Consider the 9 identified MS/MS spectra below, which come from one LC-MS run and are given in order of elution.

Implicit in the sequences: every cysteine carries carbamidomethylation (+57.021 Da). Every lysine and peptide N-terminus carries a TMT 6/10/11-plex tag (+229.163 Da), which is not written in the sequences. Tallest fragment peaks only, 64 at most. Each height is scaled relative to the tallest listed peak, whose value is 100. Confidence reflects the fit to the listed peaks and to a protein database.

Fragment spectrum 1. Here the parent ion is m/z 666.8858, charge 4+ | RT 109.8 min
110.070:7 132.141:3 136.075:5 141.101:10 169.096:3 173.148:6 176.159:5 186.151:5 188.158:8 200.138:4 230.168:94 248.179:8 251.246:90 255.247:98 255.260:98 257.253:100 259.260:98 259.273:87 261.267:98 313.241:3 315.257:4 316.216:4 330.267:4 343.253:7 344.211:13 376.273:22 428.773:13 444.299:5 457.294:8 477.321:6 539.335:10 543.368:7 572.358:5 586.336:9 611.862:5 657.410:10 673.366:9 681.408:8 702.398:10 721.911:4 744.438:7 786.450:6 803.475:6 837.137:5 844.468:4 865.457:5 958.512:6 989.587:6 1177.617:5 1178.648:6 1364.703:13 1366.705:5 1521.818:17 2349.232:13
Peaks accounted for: 376.27 -> y1, 539.34 -> y2, 702.40 -> y3, 865.46 -> y4, 611.86 -> y5++, 1521.82 -> y8, 344.21 -> b1, 457.29 -> b2, 586.34 -> b3, 673.37 -> b4, 786.45 -> b5, 572.36 -> b6++, 721.91 -> b9++, 316.22 -> a1, 136.08 -> immonium Y, 230.17 -> tag ion
Call: NLESLKPSDKYYYK
Estimated probability: 90%
Not ruled out: none in contention
PTMs: only the fixed ones
Formula: C113[13C]16H202N22[15N]4O33
Bond coverage: 11 of 13

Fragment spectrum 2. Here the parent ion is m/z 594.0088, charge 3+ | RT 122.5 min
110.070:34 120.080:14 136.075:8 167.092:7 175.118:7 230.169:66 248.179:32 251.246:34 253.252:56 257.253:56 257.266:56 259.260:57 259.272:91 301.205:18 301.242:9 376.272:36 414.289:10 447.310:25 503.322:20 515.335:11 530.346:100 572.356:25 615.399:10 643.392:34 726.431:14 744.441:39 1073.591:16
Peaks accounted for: 376.27 -> y1, 447.31 -> y2, 301.21 -> b1, 414.29 -> b2, 515.34 -> b3, 572.36 -> b4, 643.39 -> b5, 744.44 -> b6, 1073.59 -> b9, 530.35 -> y3-CH4SO, 726.43 -> b6-H2O, 615.40 -> a5, 230.17 -> tag ion
Call: AITGATLTDIM(ox)AK
Estimated probability: 99%
Not ruled out: none in contention
PTMs: oxidation on M11
Formula: C72[13C]8H140N16[15N]2O24S
Bond coverage: 9 of 12

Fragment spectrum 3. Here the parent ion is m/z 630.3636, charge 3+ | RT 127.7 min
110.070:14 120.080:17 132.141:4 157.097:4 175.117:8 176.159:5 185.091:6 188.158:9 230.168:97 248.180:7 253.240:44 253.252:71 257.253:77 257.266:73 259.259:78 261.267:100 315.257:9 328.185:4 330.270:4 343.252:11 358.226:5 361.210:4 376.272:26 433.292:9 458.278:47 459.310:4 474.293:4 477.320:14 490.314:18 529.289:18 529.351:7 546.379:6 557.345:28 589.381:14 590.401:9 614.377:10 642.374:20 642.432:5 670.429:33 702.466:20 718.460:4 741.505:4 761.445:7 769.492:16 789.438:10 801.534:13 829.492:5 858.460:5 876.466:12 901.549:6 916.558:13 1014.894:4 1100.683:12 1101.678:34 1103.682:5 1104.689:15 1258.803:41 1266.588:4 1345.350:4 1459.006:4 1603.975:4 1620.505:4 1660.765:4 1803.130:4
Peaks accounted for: 376.27 -> y1, 477.32 -> y2, 590.40 -> y3, 718.46 -> y4, 916.56 -> y6, 358.23 -> b1, 529.29 -> b4, 642.37 -> b5, 789.44 -> b6, 876.47 -> b7, 459.31 -> y2-H2O, 858.46 -> b7-H2O, 614.38 -> a5, 761.45 -> a6, 120.08 -> immonium F, 230.17 -> tag ion
Call: QGGGLFSPPTQLTK
Estimated probability: 90%
Not ruled out: none in contention
PTMs: only the fixed ones
Formula: C80[13C]8H143N19[15N]2O24
Bond coverage: 10 of 13

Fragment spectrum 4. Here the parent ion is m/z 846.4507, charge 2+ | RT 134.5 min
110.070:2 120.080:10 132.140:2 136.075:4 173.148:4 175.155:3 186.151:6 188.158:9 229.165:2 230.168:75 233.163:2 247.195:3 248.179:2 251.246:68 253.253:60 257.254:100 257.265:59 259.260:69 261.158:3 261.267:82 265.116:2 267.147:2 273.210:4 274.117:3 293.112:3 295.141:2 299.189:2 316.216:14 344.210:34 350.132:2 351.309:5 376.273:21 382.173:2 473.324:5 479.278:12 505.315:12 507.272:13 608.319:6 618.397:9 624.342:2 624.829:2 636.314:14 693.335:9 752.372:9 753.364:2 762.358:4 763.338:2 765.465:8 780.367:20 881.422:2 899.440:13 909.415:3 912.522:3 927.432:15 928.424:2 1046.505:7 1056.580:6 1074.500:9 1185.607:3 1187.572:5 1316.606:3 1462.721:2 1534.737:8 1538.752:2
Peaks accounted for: 376.27 -> y1, 505.32 -> y2, 618.40 -> y3, 765.47 -> y4, 1056.58 -> y7, 344.21 -> b1, 507.27 -> b2, 636.31 -> b3, 693.34 -> b4, 780.37 -> b5, 927.43 -> b6, 1074.50 -> b7, 762.36 -> b5-H2O, 763.34 -> b5-NH3, 909.42 -> b6-H2O, 316.22 -> a1, 479.28 -> a2, 608.32 -> a3, 752.37 -> a5, 899.44 -> a6, 1046.51 -> a7, 350.13 -> internal-YEG, 382.17 -> internal-SFF, 120.08 -> immonium F, 136.08 -> immonium Y, 230.17 -> tag ion
Call: NYEGSFFLEK
Estimated probability: 99%
Not ruled out: none in contention
PTMs: only the fixed ones
Formula: C74[13C]8H120N14[15N]2O22
Bond coverage: 9 of 9

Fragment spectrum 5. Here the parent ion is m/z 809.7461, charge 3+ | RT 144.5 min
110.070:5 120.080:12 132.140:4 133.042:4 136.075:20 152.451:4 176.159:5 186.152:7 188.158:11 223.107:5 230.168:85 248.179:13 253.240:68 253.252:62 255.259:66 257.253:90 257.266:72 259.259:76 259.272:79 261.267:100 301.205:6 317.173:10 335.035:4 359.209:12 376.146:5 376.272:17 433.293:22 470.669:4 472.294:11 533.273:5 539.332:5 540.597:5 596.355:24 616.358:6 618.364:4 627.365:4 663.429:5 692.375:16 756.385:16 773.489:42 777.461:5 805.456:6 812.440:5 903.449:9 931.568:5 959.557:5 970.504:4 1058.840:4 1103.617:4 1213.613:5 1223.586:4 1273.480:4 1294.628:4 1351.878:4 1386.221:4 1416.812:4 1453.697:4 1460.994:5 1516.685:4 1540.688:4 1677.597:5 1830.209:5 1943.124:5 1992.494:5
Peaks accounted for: 376.27 -> y1, 433.29 -> y2, 596.36 -> y3, 756.39 -> y4, 903.45 -> y5, 301.21 -> b1, 773.49 -> b3, 959.56 -> b4, 931.57 -> a4, 120.08 -> immonium F, 133.04 -> immonium C(cam), 136.08 -> immonium Y, 230.17 -> tag ion
Call: AKDWWSYEFCYGK
Estimated probability: 99%
Not ruled out: none in contention
PTMs: only the fixed ones
Formula: C107[13C]12H166N21[15N]3O28S
Bond coverage: 8 of 12

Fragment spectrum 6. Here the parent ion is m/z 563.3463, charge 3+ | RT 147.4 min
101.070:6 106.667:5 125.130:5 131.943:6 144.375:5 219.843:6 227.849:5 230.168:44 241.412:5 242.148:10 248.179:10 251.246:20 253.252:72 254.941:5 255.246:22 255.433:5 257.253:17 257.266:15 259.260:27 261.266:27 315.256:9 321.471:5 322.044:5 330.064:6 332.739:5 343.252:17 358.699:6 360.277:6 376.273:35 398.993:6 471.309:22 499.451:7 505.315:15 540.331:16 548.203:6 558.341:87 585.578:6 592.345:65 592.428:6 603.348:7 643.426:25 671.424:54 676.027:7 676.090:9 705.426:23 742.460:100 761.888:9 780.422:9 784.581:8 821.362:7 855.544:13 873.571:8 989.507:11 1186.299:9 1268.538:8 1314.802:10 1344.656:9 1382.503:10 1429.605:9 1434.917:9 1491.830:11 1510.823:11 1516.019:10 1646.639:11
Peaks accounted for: 376.27 -> y1, 505.32 -> y2, 592.35 -> y3, 705.43 -> y4, 343.25 -> b1, 471.31 -> b2, 558.34 -> b3, 671.42 -> b4, 742.46 -> b5, 855.54 -> b6, 540.33 -> b3-H2O, 315.26 -> a1, 643.43 -> a4, 242.15 -> internal-LQ, 101.07 -> immonium Q, 230.17 -> tag ion
Call: LQSLALQLSEK
Estimated probability: 99%
Not ruled out: none in contention
PTMs: only the fixed ones
Formula: C70[13C]8H136N16[15N]2O22
Bond coverage: 10 of 10

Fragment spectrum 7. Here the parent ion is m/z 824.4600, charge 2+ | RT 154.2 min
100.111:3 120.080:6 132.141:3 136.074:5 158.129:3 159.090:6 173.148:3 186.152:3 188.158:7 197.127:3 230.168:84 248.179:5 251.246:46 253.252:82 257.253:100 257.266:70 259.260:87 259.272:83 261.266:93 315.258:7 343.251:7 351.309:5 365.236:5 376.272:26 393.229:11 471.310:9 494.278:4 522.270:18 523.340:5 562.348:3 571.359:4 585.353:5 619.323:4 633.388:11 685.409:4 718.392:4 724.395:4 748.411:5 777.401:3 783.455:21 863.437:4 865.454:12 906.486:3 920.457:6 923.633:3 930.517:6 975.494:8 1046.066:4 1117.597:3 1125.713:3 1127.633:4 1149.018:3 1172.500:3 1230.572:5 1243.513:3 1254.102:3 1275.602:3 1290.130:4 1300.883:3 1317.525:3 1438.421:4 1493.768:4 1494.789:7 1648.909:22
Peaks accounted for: 376.27 -> y1, 523.34 -> y2, 783.46 -> y4, 930.52 -> y5, 393.23 -> b1, 522.27 -> b2, 619.32 -> b3, 718.39 -> b4, 865.45 -> b5, 365.24 -> a1, 494.28 -> a2, 120.08 -> immonium F, 136.07 -> immonium Y, 230.17 -> tag ion
Call: YEPVFPYFK
Estimated probability: 90%
Not ruled out: none in contention
PTMs: only the fixed ones
Formula: C78[13C]8H120N12[15N]2O18
Bond coverage: 7 of 8

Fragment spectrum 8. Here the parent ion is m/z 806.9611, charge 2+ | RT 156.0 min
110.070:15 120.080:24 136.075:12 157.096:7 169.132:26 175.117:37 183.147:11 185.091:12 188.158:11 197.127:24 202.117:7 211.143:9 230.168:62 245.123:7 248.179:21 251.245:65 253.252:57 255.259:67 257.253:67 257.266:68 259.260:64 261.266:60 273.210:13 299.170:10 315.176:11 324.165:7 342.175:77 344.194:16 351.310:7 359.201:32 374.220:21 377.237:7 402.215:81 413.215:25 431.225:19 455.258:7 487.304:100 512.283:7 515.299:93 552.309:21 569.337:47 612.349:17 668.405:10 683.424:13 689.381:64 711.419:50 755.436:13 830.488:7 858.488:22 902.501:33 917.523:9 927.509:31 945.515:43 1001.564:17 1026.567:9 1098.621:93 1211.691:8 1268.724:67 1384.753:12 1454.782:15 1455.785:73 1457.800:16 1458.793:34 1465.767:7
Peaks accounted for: 175.12 -> y1, 359.20 -> y3, 569.34 -> y5, 668.41 -> y6, 755.44 -> y7, 902.50 -> y8, 1001.56 -> y9, 1098.62 -> y10, 1268.72 -> y12, 402.22 -> b2, 515.30 -> b3, 612.35 -> b4, 711.42 -> b5, 858.49 -> b6, 945.52 -> b7, 245.12 -> y2-NH3, 342.18 -> y3-NH3, 455.26 -> y4-NH3, 552.31 -> y5-NH3, 927.51 -> b7-H2O, 1026.57 -> b8-H2O, 374.22 -> a2, 487.30 -> a3, 683.42 -> a5, 830.49 -> a6, 917.52 -> a7, 157.10 -> internal-PS-CO, 169.13 -> internal-PV-CO, 183.15 -> internal-LP-CO, 185.09 -> internal-PS, 197.13 -> internal-PV, 211.14 -> internal-LP, 344.19 -> internal-PVF, 431.23 -> internal-PVFS, 120.08 -> immonium F, 230.17 -> tag ion
Call: DGLPVFSVPLPSR
Estimated probability: 99%
Not ruled out: none in contention
PTMs: only the fixed ones
Formula: C72[13C]4H122N17[15N]O20
Bond coverage: 10 of 12

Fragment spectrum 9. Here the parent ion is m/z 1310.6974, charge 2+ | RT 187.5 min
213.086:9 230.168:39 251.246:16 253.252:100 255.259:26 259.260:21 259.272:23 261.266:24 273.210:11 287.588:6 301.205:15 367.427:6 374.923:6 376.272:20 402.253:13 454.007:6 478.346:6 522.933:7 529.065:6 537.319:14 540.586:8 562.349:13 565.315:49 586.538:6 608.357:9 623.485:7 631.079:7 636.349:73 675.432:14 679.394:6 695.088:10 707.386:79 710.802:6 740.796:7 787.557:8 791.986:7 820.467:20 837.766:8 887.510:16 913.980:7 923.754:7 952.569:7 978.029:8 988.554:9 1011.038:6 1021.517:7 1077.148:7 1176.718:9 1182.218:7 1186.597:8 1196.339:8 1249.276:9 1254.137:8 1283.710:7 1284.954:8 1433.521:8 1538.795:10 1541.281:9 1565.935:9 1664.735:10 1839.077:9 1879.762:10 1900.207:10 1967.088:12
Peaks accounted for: 376.27 -> y1, 562.35 -> y2, 675.43 -> y3, 887.51 -> y5, 988.55 -> y6, 301.21 -> b1, 402.25 -> b2, 565.32 -> b3, 636.35 -> b4, 707.39 -> b5, 820.47 -> b6, 273.21 -> a1, 537.32 -> a3, 608.36 -> a4, 679.39 -> a5, 230.17 -> tag ion
Call: ATYAAIANTYSYLTPDLWK
Estimated probability: 99%
Not ruled out: none in contention
PTMs: only the fixed ones
Formula: C118[13C]8H188N24[15N]2O34
Bond coverage: 11 of 18

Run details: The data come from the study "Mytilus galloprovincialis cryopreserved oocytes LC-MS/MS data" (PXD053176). The sample was sourced from Mytilus galloprovincialis. Recorded for this sample: material: oocytes; multiplexed conditions: seawater control, DMSO 1.5 M, ethylene glycol 1.5 M, each cryoprotectant with flash freezing or monitored slow freezing; fraction: 7. Digestion was done with trypsin. Recorded on LTQ Orbitrap Elite.